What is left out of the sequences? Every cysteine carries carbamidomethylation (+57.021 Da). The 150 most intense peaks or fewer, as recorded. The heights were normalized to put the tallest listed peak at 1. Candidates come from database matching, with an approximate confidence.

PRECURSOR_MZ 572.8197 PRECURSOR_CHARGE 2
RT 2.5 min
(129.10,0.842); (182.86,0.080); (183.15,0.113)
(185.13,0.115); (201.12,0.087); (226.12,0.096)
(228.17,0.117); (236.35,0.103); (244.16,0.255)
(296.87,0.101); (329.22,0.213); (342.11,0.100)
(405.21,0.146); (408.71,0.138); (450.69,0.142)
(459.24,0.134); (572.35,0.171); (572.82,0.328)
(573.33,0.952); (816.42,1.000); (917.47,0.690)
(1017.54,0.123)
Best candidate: KVTPQSVNSGK (probable)
Modified residues: none
Elemental formula: C48H85N15O17
Calculated monoisotopic mass: 1143.6248 Da
Error: +0.1 ppm
Backbone bonds with an ion: 3 of 10
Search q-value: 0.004
Neutral mass: 1143.625 Da
Residues whose order the peaks leave open: K1-V2, P4-V7, N8-K11
What each peak is:
- y1-H2O+, 129.10
- VT internal, 201.12
- b2+, 228.17
- b3+, 329.22
- y4+, 405.21
- y8++, 408.71
- y9++, 459.24
- p++, 572.82
- y8+, 816.42
- y9+, 917.47

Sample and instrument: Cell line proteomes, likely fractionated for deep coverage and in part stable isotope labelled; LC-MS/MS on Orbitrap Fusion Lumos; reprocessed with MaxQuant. The peptides result from digestion with trypsin. Mass spectrometer: Orbitrap Fusion Lumos.